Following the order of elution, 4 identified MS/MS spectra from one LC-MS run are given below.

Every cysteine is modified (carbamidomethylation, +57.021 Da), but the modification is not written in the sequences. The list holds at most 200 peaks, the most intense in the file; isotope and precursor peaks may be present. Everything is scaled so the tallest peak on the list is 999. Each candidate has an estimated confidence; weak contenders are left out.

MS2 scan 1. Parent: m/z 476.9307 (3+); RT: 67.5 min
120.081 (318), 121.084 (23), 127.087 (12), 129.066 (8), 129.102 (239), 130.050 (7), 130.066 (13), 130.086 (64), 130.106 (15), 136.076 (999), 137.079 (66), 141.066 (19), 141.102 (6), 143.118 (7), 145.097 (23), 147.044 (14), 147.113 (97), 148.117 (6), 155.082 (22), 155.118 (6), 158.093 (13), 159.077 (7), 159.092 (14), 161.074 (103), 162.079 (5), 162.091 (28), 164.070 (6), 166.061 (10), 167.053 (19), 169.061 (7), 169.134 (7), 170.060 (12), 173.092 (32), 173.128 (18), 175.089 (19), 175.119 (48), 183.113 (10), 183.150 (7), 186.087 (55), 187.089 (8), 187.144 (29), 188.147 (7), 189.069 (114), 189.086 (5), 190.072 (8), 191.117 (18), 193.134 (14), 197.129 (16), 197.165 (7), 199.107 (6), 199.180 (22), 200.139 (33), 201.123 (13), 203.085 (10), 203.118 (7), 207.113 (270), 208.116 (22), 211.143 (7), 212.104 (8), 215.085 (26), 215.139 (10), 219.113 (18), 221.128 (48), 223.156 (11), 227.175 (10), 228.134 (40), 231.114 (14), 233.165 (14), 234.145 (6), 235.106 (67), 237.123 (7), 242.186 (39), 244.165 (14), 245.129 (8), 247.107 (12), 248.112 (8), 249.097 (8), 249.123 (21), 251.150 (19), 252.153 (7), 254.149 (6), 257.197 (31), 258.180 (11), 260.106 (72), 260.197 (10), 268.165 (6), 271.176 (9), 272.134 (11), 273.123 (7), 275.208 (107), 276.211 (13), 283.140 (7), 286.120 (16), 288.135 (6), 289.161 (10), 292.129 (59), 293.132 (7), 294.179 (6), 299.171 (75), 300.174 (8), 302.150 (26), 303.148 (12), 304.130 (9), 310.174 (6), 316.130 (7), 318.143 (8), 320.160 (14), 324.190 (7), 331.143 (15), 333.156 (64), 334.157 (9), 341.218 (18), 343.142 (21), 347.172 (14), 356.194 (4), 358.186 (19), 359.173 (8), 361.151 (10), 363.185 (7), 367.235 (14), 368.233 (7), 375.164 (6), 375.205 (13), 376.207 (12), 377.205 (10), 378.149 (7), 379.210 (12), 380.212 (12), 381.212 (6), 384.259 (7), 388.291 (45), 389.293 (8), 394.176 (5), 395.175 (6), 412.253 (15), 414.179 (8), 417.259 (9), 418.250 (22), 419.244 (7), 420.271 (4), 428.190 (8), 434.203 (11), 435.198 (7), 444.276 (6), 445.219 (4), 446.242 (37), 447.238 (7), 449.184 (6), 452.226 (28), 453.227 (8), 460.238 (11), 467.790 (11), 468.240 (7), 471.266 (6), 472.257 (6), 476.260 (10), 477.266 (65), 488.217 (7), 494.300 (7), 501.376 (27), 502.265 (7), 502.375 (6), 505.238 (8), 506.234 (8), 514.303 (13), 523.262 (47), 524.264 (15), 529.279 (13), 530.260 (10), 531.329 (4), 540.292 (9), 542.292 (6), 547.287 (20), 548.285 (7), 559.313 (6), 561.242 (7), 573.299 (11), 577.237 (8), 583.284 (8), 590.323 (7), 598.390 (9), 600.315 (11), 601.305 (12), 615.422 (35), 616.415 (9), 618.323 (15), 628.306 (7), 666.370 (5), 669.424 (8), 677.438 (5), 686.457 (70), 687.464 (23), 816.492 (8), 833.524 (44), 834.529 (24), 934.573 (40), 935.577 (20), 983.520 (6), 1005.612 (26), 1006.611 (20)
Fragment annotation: 120.081 (Imm-F); 121.084 (Imm-F iso1); 129.066 (int. AG); 129.102 (y1-H2O+); 130.086 (y1-NH3+); 136.076 (Imm-Y); 137.079 (Imm-Y iso1); 145.097 (int. AT-CO); 147.113 (y1+); 148.117 (y1+ iso1); 155.082 (int. AT-H2O); 158.093 (int. AN-CO); 161.074 (int. GM-CO); 162.079 (int. GM-CO iso1); 173.092 (int. AT); 175.089 (int. MA-CO); 186.087 (int. AN); 187.089 (int. AN iso1); 189.069 (int. GM); 190.072 (int. GM iso1); 191.117 (int. FA-CO); 199.180 (int. LI-CO); 200.139 (int. NL-CO); 203.085 (int. MA); 207.113 (a2+); 208.116 (a2+ iso1); 219.113 (int. FA); 221.128 (int. TF-CO); 227.175 (int. LI); 228.134 (int. NL); 231.114 (int. TF-H2O); 235.106 (b2+); 242.186 (int. IK); 249.123 (int. TF); 257.197 (y2-H2O+); 258.180 (y2-NH3+); 260.106 (int. AGM); 275.208 (y2+); 276.211 (y2+ iso1); 286.120 (int. MAT-H2O); 292.129 (b3+); 293.132 (b3+ iso1); 299.171 (int. ANL); 300.174 (int. ANL iso1); 302.150 (int. ATF-H2O); 304.130 (int. MAT); 320.160 (int. ATF); 331.143 (int. AGMA); 333.156 (int. FAN); 334.157 (int. FAN iso1); 341.218 (int. NLI); 361.151 (int. GMAT); 388.291 (y3+); 389.293 (y3+ iso1); 412.253 (int. ANLI); 434.203 (int. TFAN); 446.242 (int. FANL); 467.790 (y8++); 494.300 (y9-H2O++); 501.376 (y4+); 502.375 (y4+ iso1); 598.390 (y5-NH3+); 615.422 (y5+); 669.424 (y6-NH3+); 686.457 (y6+); 687.464 (y6+ iso1); 816.492 (y7-NH3+); 833.524 (y7+); 834.529 (y7+ iso1); 934.573 (y8+); 935.577 (y8+ iso1); 1005.612 (y9+); 1006.611 (y9+ iso1)
Matches:
1) YAGMATFANLIKK as its M+1 isotope | confident
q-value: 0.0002
Stretches of unproven order: Y1-A2

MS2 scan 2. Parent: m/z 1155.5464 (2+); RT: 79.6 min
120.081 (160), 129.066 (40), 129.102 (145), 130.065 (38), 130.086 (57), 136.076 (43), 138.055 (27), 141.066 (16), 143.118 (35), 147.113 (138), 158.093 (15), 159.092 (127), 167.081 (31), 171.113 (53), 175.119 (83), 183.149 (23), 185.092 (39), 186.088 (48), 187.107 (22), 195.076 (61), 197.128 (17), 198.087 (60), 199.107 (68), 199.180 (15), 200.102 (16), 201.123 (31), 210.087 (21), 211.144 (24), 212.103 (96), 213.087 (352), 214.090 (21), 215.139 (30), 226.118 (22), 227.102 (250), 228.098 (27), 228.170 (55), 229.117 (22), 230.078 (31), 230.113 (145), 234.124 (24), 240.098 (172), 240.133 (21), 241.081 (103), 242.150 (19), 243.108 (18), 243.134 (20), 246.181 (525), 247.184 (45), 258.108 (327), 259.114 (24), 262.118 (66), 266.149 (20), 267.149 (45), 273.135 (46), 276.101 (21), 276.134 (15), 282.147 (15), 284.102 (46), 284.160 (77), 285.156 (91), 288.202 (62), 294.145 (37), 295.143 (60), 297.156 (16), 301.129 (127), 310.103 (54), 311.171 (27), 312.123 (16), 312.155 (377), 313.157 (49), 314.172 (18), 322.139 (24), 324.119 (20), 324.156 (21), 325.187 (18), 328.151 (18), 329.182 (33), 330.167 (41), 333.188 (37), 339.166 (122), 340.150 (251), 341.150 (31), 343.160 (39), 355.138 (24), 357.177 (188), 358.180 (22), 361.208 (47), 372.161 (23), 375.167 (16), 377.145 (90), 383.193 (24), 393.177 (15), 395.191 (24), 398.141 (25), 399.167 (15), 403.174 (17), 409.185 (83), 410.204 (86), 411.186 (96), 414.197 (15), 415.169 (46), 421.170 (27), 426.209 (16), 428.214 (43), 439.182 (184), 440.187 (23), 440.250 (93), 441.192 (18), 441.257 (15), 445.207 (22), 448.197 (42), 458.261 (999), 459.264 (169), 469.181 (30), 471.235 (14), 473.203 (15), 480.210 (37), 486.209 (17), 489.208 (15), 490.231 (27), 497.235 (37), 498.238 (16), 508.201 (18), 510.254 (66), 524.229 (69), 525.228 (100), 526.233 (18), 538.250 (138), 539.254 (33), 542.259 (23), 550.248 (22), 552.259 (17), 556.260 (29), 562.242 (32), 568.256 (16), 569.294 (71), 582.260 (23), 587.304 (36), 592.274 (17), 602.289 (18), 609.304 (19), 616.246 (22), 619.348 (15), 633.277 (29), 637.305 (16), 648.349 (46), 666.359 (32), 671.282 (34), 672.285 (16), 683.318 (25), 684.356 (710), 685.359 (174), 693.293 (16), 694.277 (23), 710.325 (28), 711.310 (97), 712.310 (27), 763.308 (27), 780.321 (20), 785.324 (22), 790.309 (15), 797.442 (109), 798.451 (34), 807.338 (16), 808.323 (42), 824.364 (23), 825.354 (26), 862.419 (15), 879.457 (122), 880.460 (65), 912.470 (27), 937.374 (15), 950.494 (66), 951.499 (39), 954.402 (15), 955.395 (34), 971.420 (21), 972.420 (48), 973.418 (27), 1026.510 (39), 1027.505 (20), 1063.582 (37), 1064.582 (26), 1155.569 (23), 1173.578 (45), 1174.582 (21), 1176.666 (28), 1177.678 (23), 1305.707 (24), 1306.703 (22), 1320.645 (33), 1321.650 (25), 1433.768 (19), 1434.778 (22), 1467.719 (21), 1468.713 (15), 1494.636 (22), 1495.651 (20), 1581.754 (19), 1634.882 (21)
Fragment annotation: 120.081 (Imm-F); 129.102 (y1-H2O+); 130.086 (y1-NH3+); 143.118 (int. VA-CO); 147.113 (y1+); 158.093 (int. AN-CO); 159.092 (Imm-W); 171.113 (int. VA); 183.149 (int. IP-CO); 185.092 (int. PD-CO); 186.088 (int. AN); 199.107 (int. PE-CO); 201.123 (int. EV-CO); 211.144 (int. IP); 213.087 (int. PD); 214.090 (int. PD iso1); 227.102 (int. PE); 228.170 (y2-H2O+); 229.117 (int. EV); 230.078 (int. ND); 230.113 (a2+); 234.124 (int. NF-CO); 240.098 (b2-H2O+); 241.081 (b2-NH3+); 246.181 (y2+); 247.184 (y2+ iso1); 258.108 (b2+); 259.114 (b2+ iso1); 262.118 (int. NF); 267.149 (int. FF-CO); 273.135 (int. NW-CO); 285.156 (int. VAN); 295.143 (int. FF); 301.129 (int. NW); 312.155 (int. PDV); 313.157 (int. PDV iso1); 324.156 (int. PEP); 329.182 (a3+); 339.166 (b3-H2O+); 340.150 (b3-NH3+); 341.150 (b3-NH3+ iso1); 343.160 (int. NDI); 357.177 (b3+); 358.180 (b3+ iso1); 361.208 (y3+); 377.145 (int. FND); 409.185 (int. NFF); 410.204 (b4-H2O+); 411.186 (b4-NH3+); 414.197 (int. EVAN); 415.169 (int. NWN); 428.214 (b4+); 439.182 (int. PEPD); 440.187 (int. PEPD iso1); 440.250 (y4-H2O+); 441.257 (y4-H2O+ iso1); 448.197 (int. WNF); 458.261 (y4+); 459.264 (y4+ iso1); 471.235 (int. VANW); 486.209 (int. ANWN); 490.231 (int. FNDI); 525.228 (b5-NH3+); 526.233 (b5-NH3+ iso1); 538.250 (int. PEPDV); 539.254 (int. PEPDV iso1); 542.259 (b5+); 562.242 (int. NWNF); 569.294 (y5-H2O+); 587.304 (y5+); 684.356 (y6+); 685.359 (y6+ iso1); 710.325 (b6-H2O+); 711.310 (b6-NH3+); 712.310 (b6-NH3+ iso1); 797.442 (y7+); 798.451 (y7+ iso1); 824.364 (b7-H2O+); 825.354 (b7-NH3+); 912.470 (y8+); 972.420 (b8-NH3+); 973.418 (b8-NH3+ iso1); 1026.510 (y9+); 1027.505 (y9+ iso1); 1173.578 (y10+); 1174.582 (y10+ iso1); 1320.645 (y11+); 1321.650 (y11+ iso1); 1467.719 (y12+); 1468.713 (y12+ iso1); 1494.636 (b12-H2O+); 1495.651 (b12-H2O+ iso1); 1581.754 (y13+)
Matches:
1) QEVANWNFFFNDIPEPDVK as its M+1 isotope | probable
2) QEVANWN[Deamidated]FFFNDIPEPDVK | unlikely
Either deamidation, or the instrument picked a heavier isotope.
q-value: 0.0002
Stretches of unproven order: Q1-E2

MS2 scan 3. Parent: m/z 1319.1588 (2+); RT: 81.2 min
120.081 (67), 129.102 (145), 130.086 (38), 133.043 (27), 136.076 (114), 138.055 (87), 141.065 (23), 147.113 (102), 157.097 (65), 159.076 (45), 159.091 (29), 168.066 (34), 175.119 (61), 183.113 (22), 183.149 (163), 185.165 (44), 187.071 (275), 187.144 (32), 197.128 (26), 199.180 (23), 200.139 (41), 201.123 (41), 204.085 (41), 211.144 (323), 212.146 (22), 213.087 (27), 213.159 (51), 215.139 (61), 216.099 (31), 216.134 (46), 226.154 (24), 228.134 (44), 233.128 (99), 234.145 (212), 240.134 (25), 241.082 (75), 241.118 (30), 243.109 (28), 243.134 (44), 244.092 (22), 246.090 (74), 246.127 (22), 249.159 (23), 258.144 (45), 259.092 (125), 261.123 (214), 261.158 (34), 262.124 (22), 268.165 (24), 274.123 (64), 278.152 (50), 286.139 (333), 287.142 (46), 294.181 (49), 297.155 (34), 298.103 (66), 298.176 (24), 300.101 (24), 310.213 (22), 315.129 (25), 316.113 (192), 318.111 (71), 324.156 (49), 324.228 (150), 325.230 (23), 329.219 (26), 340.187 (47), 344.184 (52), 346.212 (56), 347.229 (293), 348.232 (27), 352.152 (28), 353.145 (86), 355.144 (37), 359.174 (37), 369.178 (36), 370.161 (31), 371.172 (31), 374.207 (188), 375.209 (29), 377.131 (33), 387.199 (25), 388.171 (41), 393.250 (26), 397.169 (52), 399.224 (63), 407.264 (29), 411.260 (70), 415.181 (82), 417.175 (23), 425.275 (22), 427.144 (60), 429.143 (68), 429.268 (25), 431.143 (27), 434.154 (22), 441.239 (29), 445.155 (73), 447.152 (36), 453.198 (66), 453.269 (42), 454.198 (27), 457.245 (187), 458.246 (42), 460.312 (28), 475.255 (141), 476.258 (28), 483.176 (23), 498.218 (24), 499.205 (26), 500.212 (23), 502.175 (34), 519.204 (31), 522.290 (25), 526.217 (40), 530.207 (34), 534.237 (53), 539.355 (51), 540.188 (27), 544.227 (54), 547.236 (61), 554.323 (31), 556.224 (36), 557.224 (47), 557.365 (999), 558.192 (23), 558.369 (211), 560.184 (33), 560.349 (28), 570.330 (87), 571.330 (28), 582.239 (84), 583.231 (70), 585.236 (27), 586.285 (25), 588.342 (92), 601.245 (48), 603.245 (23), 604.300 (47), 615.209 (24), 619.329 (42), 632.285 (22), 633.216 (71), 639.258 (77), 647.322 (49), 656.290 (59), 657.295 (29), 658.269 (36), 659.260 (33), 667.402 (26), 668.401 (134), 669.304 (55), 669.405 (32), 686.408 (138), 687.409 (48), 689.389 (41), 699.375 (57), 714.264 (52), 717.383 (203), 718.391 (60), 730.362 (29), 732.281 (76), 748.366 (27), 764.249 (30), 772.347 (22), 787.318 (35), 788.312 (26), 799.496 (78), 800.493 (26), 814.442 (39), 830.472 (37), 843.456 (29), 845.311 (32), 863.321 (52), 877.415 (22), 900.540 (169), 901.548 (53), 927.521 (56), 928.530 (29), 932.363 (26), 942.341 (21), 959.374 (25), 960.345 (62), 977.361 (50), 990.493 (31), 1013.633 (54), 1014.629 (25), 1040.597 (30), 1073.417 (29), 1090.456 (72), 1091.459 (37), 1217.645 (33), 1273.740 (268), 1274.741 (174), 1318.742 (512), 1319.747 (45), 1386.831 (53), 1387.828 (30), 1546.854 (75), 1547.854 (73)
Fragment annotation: 129.102 (a2+); 130.086 (y1-NH3+); 133.043 (Imm-C(cam)); 136.076 (Imm-Y); 147.113 (y1+); 157.097 (b2+); 159.076 (int. GE-CO); 183.113 (int. IS-H2O); 183.149 (int. LP-CO); 187.071 (int. GE); 187.144 (int. IT-CO); 197.128 (int. IT-H2O); 200.139 (int. NI-CO); 201.123 (int. IS); 211.144 (int. LP); 212.146 (int. LP iso1); 215.139 (int. IT); 216.134 (y2-H2O+); 228.134 (int. NI); 233.128 (int. PY-CO); 234.145 (y2+); 241.082 (int. EE-H2O); 243.134 (int. LE); 246.090 (int. MN); 246.127 (int. IC-CO); 258.144 (a3+); 259.092 (int. EE); 261.123 (int. PY); 262.124 (int. PY iso1); 274.123 (int. IC); 286.139 (b3+); 287.142 (b3+ iso1); 298.103 (int. GEE-H2O); 300.101 (int. EGM-H2O); 316.113 (int. GEE); 318.111 (int. EGM); 324.228 (int. PII); 325.230 (int. PII iso1); 329.219 (y3-H2O+); 340.187 (int. LEP); 344.184 (int. TLE); 347.229 (y3+); 348.232 (y3+ iso1); 359.174 (int. MNI); 371.172 (int. CLP); 374.207 (int. LPY); 375.209 (int. LPY iso1); 377.131 (int. MMN); 397.169 (b4-H2O+); 411.260 (int. PIIS); 415.181 (b4+); 434.154 (int. GMMN); 445.155 (int. GEEE); 447.152 (int. EEGM); 453.269 (int. LEPI); 460.312 (y4+); 475.255 (int. PYIT); 476.258 (int. PYIT iso1); 519.204 (int. MNIC); 526.217 (b5-H2O+); 534.237 (int. CLPY); 539.355 (y5-H2O+); 544.227 (b5+); 557.365 (y5+); 558.369 (y5+ iso1); 583.231 (b6-H2O+); 588.342 (int. PYITL); 601.245 (b6+); 668.401 (y6-H2O+); 669.405 (y6-H2O+ iso1); 686.408 (y6+); 687.409 (y6+ iso1); 717.383 (int. PYITLE); 718.391 (int. PYITLE iso1); 732.281 (b7+); 799.496 (y7+); 800.493 (y7+ iso1); 830.472 (y14++); 845.311 (b8-H2O+); 863.321 (b8+); 900.540 (y8+); 901.548 (y8+ iso1); 960.345 (b9-NH3+); 977.361 (b9+); 1013.633 (y9+); 1014.629 (y9+ iso1); 1090.456 (b10+); 1091.459 (b10+ iso1); 1273.740 (y11+); 1274.741 (y11+ iso1); 1386.831 (y12+); 1387.828 (y12+ iso1); 1546.854 (y13+); 1547.854 (y13+ iso1)
Matches:
1) VGEEEGMMNICLPYITLEPIISK as its M+1 isotope | confident
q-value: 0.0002
Stretches of unproven order: V1-G2, P13-Y14

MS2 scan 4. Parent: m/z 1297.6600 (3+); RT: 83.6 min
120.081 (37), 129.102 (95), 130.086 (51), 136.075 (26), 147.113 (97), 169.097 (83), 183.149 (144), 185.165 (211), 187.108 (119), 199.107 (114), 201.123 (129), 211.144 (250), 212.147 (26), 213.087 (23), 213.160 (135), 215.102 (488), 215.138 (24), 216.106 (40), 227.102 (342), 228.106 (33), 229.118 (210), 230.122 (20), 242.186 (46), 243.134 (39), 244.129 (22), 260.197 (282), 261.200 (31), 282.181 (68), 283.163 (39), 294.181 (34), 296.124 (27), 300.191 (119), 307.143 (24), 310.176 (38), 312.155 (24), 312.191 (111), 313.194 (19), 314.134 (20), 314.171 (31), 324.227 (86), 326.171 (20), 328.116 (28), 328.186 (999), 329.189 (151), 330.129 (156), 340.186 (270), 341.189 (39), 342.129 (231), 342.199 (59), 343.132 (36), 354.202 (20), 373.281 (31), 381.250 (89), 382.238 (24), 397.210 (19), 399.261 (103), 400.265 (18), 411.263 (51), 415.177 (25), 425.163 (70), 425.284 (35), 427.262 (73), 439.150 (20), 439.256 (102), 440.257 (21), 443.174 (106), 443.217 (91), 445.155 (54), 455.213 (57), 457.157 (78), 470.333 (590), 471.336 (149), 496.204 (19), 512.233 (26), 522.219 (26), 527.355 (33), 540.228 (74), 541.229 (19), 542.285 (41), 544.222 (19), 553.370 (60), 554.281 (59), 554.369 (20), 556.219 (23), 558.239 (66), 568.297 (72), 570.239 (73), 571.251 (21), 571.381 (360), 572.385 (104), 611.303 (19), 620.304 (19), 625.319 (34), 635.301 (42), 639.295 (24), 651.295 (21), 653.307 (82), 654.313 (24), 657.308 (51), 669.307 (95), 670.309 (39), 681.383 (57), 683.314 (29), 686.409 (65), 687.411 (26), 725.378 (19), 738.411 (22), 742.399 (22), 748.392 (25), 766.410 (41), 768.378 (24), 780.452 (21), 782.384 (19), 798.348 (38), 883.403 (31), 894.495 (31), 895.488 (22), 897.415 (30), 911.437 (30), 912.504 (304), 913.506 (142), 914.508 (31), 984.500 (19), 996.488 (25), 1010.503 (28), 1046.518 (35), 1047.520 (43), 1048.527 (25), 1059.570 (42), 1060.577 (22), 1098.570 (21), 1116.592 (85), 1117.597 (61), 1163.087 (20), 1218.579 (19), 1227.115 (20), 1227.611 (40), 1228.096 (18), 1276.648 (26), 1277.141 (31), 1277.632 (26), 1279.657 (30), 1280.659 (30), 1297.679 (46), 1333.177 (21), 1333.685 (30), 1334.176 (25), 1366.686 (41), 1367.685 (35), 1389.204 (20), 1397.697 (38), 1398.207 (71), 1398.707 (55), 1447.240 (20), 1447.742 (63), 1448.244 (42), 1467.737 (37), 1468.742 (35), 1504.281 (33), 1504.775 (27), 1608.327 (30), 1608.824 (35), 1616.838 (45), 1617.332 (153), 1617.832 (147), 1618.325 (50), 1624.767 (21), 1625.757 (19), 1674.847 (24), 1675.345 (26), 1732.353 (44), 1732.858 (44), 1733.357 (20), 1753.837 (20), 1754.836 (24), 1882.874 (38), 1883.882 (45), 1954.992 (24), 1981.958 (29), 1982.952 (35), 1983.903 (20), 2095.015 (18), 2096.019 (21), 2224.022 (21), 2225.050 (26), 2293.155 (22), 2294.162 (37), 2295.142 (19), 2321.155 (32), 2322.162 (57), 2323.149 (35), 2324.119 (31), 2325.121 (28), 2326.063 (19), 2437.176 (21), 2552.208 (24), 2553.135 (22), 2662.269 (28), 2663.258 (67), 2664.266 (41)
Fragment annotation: 120.081 (Imm-F); 129.102 (y1-H2O+); 130.086 (y1-NH3+); 136.075 (Imm-Y); 147.113 (y1+); 183.149 (int. PI-CO); 185.165 (int. LV-CO); 187.108 (a2+); 199.107 (int. TP); 201.123 (int. DL-CO); 211.144 (int. PI); 212.147 (int. PI iso1); 213.087 (int. DP); 213.160 (int. LV); 215.102 (b2+); 215.138 (int. TL); 216.106 (b2+ iso1); 227.102 (int. PE); 228.106 (int. PE iso1); 229.118 (int. DL); 230.122 (int. DL iso1); 242.186 (y2-H2O+); 243.134 (int. EL); 260.197 (y2+); 261.200 (y2+ iso1); 294.181 (int. TPI-H2O); 296.124 (int. DTP-H2O); 300.191 (a3+); 310.176 (b3-H2O+); 312.191 (int. TPI); 313.194 (int. TPI iso1); 314.134 (int. DTP); 324.227 (int. PII); 328.116 (int. DDP); 328.186 (b3+); 329.189 (b3+ iso1); 330.129 (int. VDD); 340.186 (int. PEL); 341.189 (int. PEL iso1); 342.129 (int. DPE); 343.132 (int. DPE iso1); 373.281 (y3+); 439.256 (int. PELV); 440.257 (int. PELV iso1); 443.174 (int. PEDT); 455.213 (int. DPEL); 457.157 (int. DDPE); 470.333 (y4+); 471.336 (y4+ iso1); 540.228 (int. PEDTP); 541.229 (int. PEDTP iso1); 542.285 (b5+); 553.370 (y5-H2O+); 554.369 (y5-H2O+ iso1); 568.297 (int. PELVE); 571.381 (y5+); 572.385 (y5+ iso1); 639.295 (b6-H2O+); 657.308 (b6+); 681.383 (int. PELVEL); 686.409 (y6+); 687.411 (y6+ iso1); 883.403 (b8+); 894.495 (y8-H2O+); 912.504 (y8+); 913.506 (y8+ iso1); 914.508 (y8+ iso2); 996.488 (b9+); 1059.570 (y9+); 1060.577 (y9+ iso1); 1116.592 (y10+); 1117.597 (y10+ iso1); 1227.115 (y21++); 1227.611 (y21++ iso1); 1276.648 (y22++); 1277.141 (y22++ iso1); 1277.632 (y22++ iso2); 1279.657 (y11+); 1280.659 (y11+ iso1); 1333.177 (y23++); 1333.685 (y23++ iso1); 1334.176 (y23++ iso2); 1366.686 (y12+); 1367.685 (y12+ iso1); 1397.697 (y24++); 1398.207 (y24++ iso1); 1398.707 (y24++ iso2); 1447.240 (y25++); 1447.742 (y25++ iso1); 1448.244 (y25++ iso2); 1467.737 (y13+); 1468.742 (y13+ iso1); 1608.327 (y28-NH3++); 1608.824 (y28-NH3++ iso1); 1616.838 (y28++); 1617.332 (y28++ iso1); 1617.832 (y28++ iso2); 1618.325 (y28++ iso3)
Matches:
1) VDLVDDPELVELVEEEVRETLTSYGFPEDTPIIK as its M+2 isotope | confident
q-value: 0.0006
Stretches of unproven order: V1-D2, V4-D5, P7-E8, E14-L21, P27-E28

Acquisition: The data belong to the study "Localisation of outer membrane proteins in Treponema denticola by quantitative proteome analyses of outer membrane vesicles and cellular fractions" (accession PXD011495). The analysed material came from Treponema denticola ATCC 35405. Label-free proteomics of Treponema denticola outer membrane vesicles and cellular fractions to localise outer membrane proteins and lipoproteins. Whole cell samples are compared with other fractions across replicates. The sample: strain: ATCC 35405. Digested with trypsin. The spectra were recorded on Q Exactive.